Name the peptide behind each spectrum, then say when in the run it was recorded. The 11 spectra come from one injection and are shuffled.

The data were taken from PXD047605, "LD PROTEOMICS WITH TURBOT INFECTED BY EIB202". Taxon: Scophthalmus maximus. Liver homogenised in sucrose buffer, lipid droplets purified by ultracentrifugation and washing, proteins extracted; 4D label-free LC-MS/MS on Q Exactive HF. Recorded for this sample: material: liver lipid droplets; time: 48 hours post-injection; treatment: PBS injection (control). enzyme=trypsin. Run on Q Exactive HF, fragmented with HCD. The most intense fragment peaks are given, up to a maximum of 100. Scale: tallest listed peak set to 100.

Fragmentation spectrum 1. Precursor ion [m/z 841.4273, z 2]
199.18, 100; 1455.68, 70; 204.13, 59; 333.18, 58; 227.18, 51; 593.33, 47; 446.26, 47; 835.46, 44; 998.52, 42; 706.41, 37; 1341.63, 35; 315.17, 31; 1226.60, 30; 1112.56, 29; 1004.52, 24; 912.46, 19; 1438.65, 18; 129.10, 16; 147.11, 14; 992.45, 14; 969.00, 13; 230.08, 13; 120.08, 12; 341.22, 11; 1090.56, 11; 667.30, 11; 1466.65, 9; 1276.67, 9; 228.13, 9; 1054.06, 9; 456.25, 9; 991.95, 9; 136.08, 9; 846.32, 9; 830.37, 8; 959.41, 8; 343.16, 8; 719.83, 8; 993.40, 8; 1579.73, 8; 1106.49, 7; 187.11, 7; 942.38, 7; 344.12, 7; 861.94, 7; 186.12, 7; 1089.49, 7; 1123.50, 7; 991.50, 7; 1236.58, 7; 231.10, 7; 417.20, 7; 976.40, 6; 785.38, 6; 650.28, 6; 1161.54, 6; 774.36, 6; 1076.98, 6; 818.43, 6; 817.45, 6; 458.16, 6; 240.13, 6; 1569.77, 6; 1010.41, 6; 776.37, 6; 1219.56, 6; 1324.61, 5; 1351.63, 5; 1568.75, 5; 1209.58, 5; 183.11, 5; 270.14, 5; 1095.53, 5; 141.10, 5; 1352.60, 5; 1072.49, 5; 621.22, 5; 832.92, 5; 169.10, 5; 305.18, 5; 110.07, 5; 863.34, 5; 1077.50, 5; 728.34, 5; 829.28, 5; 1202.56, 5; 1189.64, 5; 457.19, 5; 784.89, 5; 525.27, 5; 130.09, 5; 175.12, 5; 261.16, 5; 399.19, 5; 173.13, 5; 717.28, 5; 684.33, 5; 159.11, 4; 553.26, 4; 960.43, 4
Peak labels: 120.08: imm. F | 129.10: y1-18 | 130.09: y1-17 | 136.08: imm. Y | 147.11: y1 | 186.12: y2-18 | 187.11: y2-17 | 199.18: a2 | 204.13: y2 | 227.18: b2 | 228.13: LN internal | 230.08: ND internal | 261.16: LF internal | 315.17: y3-18 | 333.18: y3 | 341.22: b3 | 343.16: LND internal | 344.12: NDN internal | 446.26: y4 | 456.25: b4 | 458.16: NDNN internal | 553.26: b5-17 | 593.33: y5 | 667.30: b6-17 | 684.33: b6 | 706.41: y6 | 719.83: y12-17(2+) | 728.34: y12(2+) | 776.37: y13-17(2+) | 784.89: y13(2+) | 817.45: y7-18 | 818.43: y7-17 | 830.37: b7-17 | 832.92: precursor-17(2+) | 835.46: y7 | 959.41: b8-17 | 998.52: y8 | 1072.49: b9-17 | 1095.53: y9-17 | 1112.56: y9 | 1209.58: y10-17 | 1219.56: b10-17 | 1226.60: y10 | 1236.58: b10 | 1324.61: y11-17 | 1341.63: y11 | 1438.65: y12-17 | 1455.68: y12 | 1568.75: y13 | 1569.77: y13 isotope
Peptide matches:
1. ILNDNNYELFIEGK (confidence 99%)
RT: 52.6 min

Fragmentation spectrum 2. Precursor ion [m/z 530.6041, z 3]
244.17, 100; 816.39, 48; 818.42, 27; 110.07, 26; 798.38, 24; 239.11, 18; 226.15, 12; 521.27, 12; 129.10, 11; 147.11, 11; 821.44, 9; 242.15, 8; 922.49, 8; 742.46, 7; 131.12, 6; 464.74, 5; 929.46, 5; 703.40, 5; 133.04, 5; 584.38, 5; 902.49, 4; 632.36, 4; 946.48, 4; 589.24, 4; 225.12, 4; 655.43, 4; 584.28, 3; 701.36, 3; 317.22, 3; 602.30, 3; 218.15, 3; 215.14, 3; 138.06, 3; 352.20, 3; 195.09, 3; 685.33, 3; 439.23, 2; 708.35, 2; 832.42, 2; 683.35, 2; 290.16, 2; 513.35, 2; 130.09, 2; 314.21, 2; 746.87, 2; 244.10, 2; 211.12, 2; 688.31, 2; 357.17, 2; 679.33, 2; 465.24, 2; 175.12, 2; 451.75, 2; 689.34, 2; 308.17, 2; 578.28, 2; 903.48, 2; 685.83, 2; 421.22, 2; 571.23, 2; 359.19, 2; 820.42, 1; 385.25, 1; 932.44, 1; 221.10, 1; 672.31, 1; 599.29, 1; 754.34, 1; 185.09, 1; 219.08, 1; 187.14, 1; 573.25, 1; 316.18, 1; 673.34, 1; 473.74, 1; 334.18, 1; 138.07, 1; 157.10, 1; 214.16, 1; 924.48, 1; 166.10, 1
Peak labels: 129.10: y1-18 | 130.09: y1-17 | 133.04: imm. C(cam) | 147.11: y1 | 157.10: a2 | 185.09: b2 | 226.15: y2-18 | 244.17: y2 | 451.75: y8(2+) | 513.35: y4 | 571.23: b6-18 | 584.38: y5 | 589.24: b6 | 655.43: y6 | 688.31: b7 | 742.46: y7 | 746.87: y14(2+) | 902.49: y8
Peptide matches:
1. PSTSSEVC(+57.02)SAAIRPK (confidence 99%)
RT: 9.5 min

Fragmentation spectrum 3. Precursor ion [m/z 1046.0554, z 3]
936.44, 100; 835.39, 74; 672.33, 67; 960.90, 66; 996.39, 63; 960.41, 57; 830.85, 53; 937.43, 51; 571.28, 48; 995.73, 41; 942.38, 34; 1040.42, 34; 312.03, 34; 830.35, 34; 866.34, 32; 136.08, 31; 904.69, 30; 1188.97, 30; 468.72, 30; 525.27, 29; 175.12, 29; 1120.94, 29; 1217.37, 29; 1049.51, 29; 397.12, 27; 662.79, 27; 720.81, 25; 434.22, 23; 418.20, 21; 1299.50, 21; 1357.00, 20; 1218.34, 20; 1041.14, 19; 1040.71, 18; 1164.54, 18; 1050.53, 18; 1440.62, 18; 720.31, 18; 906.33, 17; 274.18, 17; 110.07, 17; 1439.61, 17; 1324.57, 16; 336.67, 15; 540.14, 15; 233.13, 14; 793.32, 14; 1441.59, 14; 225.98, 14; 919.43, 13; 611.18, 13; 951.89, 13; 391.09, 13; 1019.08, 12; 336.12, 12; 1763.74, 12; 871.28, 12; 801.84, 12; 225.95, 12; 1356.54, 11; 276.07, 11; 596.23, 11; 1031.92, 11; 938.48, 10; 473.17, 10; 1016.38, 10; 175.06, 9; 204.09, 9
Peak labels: 110.07: imm. H | 136.08: imm. Y | 175.12: y1 | 274.18: y2 | 276.07: DC(+57.02) internal | 312.03: b2 | 336.12: DGY internal | 336.67: y5(2+) | 391.09: DC(+57.02)D internal | 397.12: a3 | 418.20: y6(2+) | 434.22: y3 | 468.72: y7(2+) | 525.27: y8(2+) | 540.14: b4 | 571.28: y4 | 596.23: PYGYD internal | 662.79: y10(2+) | 672.33: y5 | 720.31: y11(2+) | 720.81: y11(2+) isotope | 793.32: y12-17(2+) | 801.84: y12(2+) | 830.35: y13(2+) | 830.85: y13(2+) isotope | 835.39: y6 | 904.69: y21(3+) | 936.44: y7 | 942.38: y22(3+) | 951.89: y15-17(2+) | 960.41: y15(2+) | 995.73: y23(3+) | 1031.92: y16-17(2+) | 1040.42: y16(2+) | 1049.51: y8 | 1164.54: y9 | 1188.97: y18(2+) | 1217.37: b9 | 1324.57: y10 | 1439.61: y11 | 1440.62: y11 isotope
Peptide matches:
1. C(+47.98)C(+57.02)LDGYHC(+57.02)C(+57.02)PYGYDC(+57.02)DLTYTHC(+57.02)VR (confidence 90%)
RT: 36.9 min

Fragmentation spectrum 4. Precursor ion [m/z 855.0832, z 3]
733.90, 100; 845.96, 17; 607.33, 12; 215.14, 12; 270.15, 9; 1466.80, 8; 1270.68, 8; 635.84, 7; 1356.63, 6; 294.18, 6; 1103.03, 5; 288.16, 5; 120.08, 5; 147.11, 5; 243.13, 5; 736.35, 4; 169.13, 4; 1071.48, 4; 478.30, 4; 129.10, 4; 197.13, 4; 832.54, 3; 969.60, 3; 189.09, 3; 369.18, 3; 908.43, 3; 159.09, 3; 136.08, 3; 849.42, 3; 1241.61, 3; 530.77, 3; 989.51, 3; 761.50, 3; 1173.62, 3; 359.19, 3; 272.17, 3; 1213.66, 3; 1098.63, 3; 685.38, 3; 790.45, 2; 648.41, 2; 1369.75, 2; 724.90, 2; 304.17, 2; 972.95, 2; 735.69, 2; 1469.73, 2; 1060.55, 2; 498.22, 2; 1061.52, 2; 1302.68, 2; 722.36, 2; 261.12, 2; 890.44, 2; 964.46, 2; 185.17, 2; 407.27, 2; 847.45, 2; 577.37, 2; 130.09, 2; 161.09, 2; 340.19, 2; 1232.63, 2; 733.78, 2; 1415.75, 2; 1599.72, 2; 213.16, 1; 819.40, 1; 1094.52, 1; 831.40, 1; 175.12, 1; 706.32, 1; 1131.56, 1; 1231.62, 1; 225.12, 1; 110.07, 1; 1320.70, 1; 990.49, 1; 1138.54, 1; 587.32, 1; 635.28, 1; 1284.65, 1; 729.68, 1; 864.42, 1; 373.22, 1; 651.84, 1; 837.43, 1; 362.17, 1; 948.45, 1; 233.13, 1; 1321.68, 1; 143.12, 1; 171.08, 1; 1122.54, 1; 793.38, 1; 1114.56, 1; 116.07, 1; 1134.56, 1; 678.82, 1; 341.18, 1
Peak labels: 110.07: imm. H | 136.08: imm. Y | 159.09: imm. W | 161.09: a2 | 171.08: b2-18 | 175.12: y1 | 189.09: b2 | 270.15: b3-18 | 272.17: y2 | 288.16: b3 | 304.17: y5(2+) | 341.18: b4-18 | 359.19: b4 | 362.17: PYT internal | 373.22: y3 | 607.33: y5 | 678.82: y11(2+) | 722.36: y6 | 849.42: precursor-17(3+) | 890.44: y7-18 | 908.43: y7 | 964.46: y16-17(2+) | 972.95: y16(2+) | 1071.48: y8 | 1094.52: b10 | 1103.03: y18(2+) | 1138.54: y19(2+) | 1241.61: y10 | 1356.63: y11 | 1469.73: y12
Peptide matches:
1. TSVAPYTTC(+57.02)LIN(+0.98)GIYWDPHTPR (confidence 99%)
RT: 59.9 min

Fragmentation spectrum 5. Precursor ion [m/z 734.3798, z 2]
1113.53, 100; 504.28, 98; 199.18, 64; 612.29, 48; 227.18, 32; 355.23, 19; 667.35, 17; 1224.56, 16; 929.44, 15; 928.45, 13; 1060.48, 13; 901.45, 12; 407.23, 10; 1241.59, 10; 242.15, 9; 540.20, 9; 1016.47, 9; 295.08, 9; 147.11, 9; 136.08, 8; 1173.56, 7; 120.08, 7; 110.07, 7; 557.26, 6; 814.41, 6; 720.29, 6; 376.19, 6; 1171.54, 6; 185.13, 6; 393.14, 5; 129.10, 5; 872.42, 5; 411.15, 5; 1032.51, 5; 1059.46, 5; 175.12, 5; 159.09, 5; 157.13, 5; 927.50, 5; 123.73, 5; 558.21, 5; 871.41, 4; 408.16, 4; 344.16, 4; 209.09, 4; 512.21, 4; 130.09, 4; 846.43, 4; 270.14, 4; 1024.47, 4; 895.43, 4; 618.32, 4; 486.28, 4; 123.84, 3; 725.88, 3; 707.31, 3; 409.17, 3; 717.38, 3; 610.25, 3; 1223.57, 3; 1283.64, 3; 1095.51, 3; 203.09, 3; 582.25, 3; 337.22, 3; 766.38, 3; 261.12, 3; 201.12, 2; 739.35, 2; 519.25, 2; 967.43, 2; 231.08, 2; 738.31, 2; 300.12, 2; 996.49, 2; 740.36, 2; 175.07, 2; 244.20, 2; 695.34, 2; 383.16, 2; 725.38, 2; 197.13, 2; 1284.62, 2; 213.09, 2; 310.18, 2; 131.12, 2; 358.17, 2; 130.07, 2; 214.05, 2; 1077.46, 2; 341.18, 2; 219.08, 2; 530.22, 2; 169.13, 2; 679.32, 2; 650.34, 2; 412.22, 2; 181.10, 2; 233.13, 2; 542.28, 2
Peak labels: 120.08: imm. F | 129.10: y1-18 | 130.09: y1-17 | 136.08: imm. Y | 147.11: y1 | 199.18: a2 | 213.09: PD internal | 227.18: b2 | 233.13: YP-28 internal | 242.15: IQ internal | 261.12: YP internal | 300.12: PDS internal | 310.18: y2 | 337.22: b3-18 | 355.23: b3 | 358.17: YPP internal | 407.23: y3 | 486.28: y4-18 | 504.28: y4 | 557.26: y9(2+) | 610.25: PDSFY internal | 612.29: y10-18(2+) | 667.35: y5 | 707.31: PDSFYP internal | 725.38: precursor-18(2+) | 725.88: precursor-18(2+) isotope | 814.41: y6 | 901.45: y7 | 1016.47: y8 | 1095.51: y9-18 | 1113.53: y9 | 1223.57: y10-18 | 1224.56: y10-17 | 1241.59: y10
Peptide matches:
1. LIQPDSFYPPYK (confidence 99%)
RT: 47.5 min

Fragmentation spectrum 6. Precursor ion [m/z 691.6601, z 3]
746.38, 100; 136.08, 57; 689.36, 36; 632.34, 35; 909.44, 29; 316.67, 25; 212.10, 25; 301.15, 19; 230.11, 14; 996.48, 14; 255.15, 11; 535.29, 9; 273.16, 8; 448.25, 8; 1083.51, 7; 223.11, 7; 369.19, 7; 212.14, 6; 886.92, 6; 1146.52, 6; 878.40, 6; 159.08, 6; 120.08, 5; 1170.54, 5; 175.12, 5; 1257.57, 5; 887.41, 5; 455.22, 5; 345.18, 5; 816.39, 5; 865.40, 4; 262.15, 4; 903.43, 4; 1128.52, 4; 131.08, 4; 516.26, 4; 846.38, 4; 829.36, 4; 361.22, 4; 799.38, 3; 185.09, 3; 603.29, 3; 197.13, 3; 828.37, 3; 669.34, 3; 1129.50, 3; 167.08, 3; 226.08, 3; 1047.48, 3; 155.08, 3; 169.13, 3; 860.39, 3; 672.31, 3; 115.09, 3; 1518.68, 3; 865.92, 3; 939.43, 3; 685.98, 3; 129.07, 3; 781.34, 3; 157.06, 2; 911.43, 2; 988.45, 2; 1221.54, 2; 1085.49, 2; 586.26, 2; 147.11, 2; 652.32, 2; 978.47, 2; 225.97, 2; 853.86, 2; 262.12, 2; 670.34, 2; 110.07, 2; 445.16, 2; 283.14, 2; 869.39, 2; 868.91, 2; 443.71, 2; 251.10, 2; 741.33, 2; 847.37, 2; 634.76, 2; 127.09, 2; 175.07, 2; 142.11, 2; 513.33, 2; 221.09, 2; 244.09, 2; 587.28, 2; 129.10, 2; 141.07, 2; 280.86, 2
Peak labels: 120.08: imm. F | 127.09: GP-28 internal | 131.08: a2 | 136.08: imm. Y | 141.07: b2-18 | 155.08: GP internal | 157.06: SS-18 internal | 159.08: b2 | 167.08: PS-18 internal | 175.07: SS internal | 175.12: y1 | 185.09: PS internal | 212.10: b3-18 | 221.09: YG internal | 223.11: SY-28 internal | 230.11: b3 | 251.10: SY internal | 255.15: PR(+0.98) internal | 262.12: NF internal | 262.15: y2 | 273.16: a4 | 283.14: b4-18 | 301.15: b4 | 316.67: y6(2+) | 345.18: y7(2+) | 361.22: y3 | 369.19: PR(+0.98)N internal | 443.71: b9-17(2+) | 448.25: y4 | 455.22: y9(2+) | 516.26: PR(+0.98)NF internal | 535.29: y5 | 603.29: PR(+0.98)NFS internal | 632.34: y6 | 652.32: b7-17 | 669.34: b7 | 685.98: precursor-17(3+) | 689.36: y7 | 746.38: y8 | 799.38: b8-17 | 816.39: b8 | 878.40: y17-17(2+) | 886.92: y17(2+) | 903.43: b9 | 909.44: y9 | 978.47: y10-18 | 996.48: y10 | 1083.51: y11 | 1146.52: b12-18 | 1170.54: y12 | 1257.57: y13 | 1518.68: y15
Peptide matches:
1. ASAAPR(+0.98)NFSSSSYGGPSSVSR (confidence 85%)
RT: 19.9 min

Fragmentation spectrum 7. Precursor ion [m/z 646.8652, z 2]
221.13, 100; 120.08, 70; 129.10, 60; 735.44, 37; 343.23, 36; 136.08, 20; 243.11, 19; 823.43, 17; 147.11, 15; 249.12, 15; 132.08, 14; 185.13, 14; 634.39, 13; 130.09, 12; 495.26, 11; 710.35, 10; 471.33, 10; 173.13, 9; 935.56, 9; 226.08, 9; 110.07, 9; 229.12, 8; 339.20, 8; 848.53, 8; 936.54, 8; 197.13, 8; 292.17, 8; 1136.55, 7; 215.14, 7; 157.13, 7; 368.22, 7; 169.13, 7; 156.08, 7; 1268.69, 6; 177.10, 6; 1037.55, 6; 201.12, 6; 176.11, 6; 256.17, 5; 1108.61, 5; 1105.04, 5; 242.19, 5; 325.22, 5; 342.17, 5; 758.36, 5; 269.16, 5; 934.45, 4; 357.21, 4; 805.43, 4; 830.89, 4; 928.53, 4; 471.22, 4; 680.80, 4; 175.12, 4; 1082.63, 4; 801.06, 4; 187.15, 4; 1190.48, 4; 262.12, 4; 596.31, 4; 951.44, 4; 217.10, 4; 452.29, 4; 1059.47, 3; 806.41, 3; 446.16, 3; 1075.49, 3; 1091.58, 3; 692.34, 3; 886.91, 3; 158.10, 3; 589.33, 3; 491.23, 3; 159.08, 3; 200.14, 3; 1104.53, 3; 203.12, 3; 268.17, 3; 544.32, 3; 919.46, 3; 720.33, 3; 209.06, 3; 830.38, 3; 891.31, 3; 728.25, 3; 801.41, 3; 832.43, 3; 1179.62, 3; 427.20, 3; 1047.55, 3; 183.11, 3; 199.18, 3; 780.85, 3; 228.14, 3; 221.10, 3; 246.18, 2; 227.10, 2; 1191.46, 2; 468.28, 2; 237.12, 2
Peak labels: 110.07: imm. H | 156.08: y1 | 157.13: a2 | 185.13: b2 | 256.17: b3 | 269.16: y2 | 339.20: b4-18 | 357.21: b4 | 452.29: b5-18 | 495.26: y4 | 596.31: y5 | 692.34: y6-18 | 710.35: y6 | 805.43: y7-18 | 806.41: y7-17 | 823.43: y7 | 1037.55: y9 | 1091.58: y10-17 | 1108.61: y10 | 1179.62: y11
Peptide matches:
1. IAATILNTPELH (confidence 99%)
RT: 45.7 min

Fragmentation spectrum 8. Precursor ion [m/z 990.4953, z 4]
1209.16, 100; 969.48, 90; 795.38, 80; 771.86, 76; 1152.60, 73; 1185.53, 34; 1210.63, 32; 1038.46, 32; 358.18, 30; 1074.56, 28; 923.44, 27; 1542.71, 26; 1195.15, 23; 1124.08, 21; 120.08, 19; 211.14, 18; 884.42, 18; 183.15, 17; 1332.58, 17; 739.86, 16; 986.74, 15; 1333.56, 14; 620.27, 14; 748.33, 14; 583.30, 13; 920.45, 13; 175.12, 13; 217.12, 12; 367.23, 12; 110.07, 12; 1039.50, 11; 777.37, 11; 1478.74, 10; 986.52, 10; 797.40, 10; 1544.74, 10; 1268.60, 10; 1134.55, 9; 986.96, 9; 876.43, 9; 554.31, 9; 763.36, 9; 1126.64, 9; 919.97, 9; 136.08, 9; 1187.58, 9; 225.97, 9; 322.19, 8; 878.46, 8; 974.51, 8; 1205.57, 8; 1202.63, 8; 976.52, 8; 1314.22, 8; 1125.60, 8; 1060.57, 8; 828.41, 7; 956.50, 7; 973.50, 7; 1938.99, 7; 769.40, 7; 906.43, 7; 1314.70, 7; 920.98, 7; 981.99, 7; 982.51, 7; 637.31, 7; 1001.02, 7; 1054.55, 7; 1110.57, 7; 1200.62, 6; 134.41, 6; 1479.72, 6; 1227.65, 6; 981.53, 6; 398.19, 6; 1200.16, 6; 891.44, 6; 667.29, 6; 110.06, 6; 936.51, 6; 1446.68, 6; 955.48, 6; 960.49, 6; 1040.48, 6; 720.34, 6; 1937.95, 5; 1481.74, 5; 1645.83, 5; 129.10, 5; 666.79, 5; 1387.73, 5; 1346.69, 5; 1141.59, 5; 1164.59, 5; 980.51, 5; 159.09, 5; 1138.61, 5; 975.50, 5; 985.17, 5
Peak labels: 110.07: imm. H | 120.08: imm. F | 136.08: imm. Y | 175.12: y1 | 183.15: PL-28 internal | 211.14: PL internal | 322.19: y2 | 358.18: PLM(+15.99) internal | 367.23: GVPL internal | 398.19: y6(2+) | 554.31: b5 | 583.30: y4 | 620.27: PLM(+15.99)FD internal | 666.79: y10(2+) | 667.29: y10(2+) isotope | 739.86: y12-64(2+) | 769.40: b8 | 771.86: y12(2+) | 777.37: y6-18 | 795.38: y6 | 828.41: y13(2+) | 884.42: b9 | 891.44: b17(2+) | 906.43: y15(2+) | 923.44: y7 | 960.49: b19-18(2+) | 969.48: b19(2+) | 974.51: b28(3+) | 1038.46: y8 | 1054.55: b11 | 1074.56: b21(2+) | 1124.08: b22(2+) | 1152.60: b23(2+) | 1164.59: b12-18 | 1185.53: y9 | 1200.62: b24-17(2+) | 1209.16: b24(2+) | 1314.22: b26(2+) | 1332.58: y10 | 1387.73: b27(2+) | 1481.74: b15 | 1542.71: y12 | 1937.95: b19
Peptide matches:
1. VFVAHGGTN(+0.98)GIQEAVYHGVPLVGLPLM(+15.99)FDQPDNFFR (confidence 98%)
RT: 80.2 min

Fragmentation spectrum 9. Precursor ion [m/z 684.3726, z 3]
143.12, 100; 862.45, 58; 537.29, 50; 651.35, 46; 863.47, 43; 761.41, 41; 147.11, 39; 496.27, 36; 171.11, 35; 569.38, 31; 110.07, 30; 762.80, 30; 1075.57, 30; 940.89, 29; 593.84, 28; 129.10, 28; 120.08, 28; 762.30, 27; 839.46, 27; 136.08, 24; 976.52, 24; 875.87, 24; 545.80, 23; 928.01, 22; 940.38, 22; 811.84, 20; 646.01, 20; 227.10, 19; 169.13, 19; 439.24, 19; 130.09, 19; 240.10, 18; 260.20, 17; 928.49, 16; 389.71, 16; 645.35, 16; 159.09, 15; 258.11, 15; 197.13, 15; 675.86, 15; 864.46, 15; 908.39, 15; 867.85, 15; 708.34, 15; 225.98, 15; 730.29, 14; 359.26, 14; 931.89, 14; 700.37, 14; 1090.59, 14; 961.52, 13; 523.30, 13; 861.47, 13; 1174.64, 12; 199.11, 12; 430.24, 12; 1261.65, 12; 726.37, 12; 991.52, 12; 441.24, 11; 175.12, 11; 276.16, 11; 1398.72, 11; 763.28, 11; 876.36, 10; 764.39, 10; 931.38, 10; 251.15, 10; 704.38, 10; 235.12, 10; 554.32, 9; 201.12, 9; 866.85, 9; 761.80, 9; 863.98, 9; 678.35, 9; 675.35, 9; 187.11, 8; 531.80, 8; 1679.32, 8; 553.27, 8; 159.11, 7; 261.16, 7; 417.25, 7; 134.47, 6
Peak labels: 110.07: imm. H | 129.10: y1-18 | 130.09: y1-17 | 147.11: y1 | 169.13: a2 | 197.13: b2 | 260.20: y2 | 359.26: y3 | 430.24: b8-18(2+) | 439.24: b8(2+) | 441.24: PETL internal | 537.29: b10-17(2+) | 545.80: b10(2+) | 554.32: PETLI internal | 651.35: y18(3+) | 704.38: y6 | 761.41: y7 | 862.45: y8 | 863.47: y16(2+) | 928.01: y17(2+) | 961.52: y9 | 976.52: y18(2+) | 1075.57: y10 | 1090.59: b10 | 1174.64: y11 | 1261.65: y12 | 1398.72: y13
Peptide matches:
1. VPETLIHSVNVTGTEN(+0.98)VIK (confidence 95%)
RT: 44.5 min

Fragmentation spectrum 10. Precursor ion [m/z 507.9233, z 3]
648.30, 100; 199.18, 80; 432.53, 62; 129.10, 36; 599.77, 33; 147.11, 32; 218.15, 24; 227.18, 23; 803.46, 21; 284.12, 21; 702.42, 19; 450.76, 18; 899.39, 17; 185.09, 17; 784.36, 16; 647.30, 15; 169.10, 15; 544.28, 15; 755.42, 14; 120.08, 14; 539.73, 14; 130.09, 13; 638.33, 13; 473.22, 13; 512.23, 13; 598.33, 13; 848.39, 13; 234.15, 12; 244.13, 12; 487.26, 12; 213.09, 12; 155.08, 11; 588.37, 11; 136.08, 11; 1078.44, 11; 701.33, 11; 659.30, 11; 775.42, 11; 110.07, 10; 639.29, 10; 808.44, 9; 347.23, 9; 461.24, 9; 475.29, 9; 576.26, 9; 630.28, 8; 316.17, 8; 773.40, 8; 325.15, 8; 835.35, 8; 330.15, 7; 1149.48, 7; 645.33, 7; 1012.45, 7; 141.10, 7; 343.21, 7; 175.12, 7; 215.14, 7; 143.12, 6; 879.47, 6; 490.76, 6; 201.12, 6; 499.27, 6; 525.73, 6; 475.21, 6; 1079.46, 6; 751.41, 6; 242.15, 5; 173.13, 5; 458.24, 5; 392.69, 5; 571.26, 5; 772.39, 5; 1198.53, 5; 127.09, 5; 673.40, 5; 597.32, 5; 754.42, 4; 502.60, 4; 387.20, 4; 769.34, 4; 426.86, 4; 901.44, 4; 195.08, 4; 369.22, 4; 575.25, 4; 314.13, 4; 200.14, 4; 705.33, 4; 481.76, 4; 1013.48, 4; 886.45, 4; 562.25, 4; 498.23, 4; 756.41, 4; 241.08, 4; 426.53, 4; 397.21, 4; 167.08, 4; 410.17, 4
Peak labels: 110.07: imm. H | 129.10: y1-18 | 130.09: y1-17 | 147.11: y1 | 199.18: a2 | 200.14: y2-18 | 201.12: y2-17 | 218.15: y2 | 227.18: b2 | 284.12: PGE internal | 392.69: y7(2+) | 397.21: LPGE internal | 432.53: y12(3+) | 461.24: y4 | 562.25: y10-18(2+) | 571.26: y10(2+) | 576.26: y5 | 599.77: y11(2+) | 639.29: y12-18(2+) | 647.30: y6 | 648.30: y12(2+) | 784.36: y7 | 899.39: y8 | 1198.53: y11
Peptide matches:
1. ILPGEIDHADNEAK (confidence 99%)
RT: 15.2 min

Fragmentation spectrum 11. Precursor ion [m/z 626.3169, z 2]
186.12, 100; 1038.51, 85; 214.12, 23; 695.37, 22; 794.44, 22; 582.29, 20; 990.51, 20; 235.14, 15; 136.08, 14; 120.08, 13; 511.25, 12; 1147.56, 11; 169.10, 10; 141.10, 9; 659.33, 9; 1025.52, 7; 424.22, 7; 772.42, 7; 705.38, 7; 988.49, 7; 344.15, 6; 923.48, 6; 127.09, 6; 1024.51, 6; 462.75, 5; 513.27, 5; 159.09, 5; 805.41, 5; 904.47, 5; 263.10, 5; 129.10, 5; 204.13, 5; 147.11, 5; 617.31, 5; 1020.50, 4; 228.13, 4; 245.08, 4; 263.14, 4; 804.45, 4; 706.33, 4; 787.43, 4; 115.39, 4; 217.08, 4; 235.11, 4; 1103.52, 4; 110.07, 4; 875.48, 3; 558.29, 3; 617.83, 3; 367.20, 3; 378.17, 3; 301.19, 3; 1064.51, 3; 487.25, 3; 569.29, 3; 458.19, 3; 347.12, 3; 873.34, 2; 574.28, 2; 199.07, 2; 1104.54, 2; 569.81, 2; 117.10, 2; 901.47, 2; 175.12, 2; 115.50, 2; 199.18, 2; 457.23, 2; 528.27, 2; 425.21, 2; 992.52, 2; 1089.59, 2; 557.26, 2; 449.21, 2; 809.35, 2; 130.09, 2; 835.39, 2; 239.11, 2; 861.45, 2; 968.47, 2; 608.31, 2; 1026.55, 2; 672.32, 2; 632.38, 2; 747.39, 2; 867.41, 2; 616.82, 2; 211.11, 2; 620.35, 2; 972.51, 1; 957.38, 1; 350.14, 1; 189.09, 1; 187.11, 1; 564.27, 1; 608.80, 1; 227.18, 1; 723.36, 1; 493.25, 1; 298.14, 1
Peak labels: 129.10: y1-18 | 130.09: y1-17 | 136.08: imm. Y | 147.11: y1 | 186.12: a2 | 187.11: y2-17 | 204.13: y2 | 214.12: b2 | 245.08: N(+0.98)E internal | 344.15: VN(+0.98)E internal | 367.20: y3 | 424.22: y4 | 458.19: b4 | 511.25: y5 | 557.26: b5 | 564.27: y6-18 | 569.29: y11(2+) | 582.29: y6 | 617.31: precursor-18(2+) | 695.37: y7 | 723.36: b7-18 | 794.44: y8 | 923.48: y9 | 1020.50: y10-18 | 1038.51: y10
Peptide matches:
1. NVN(+0.98)EVIASGYGK (confidence 99%)
RT: 18.3 min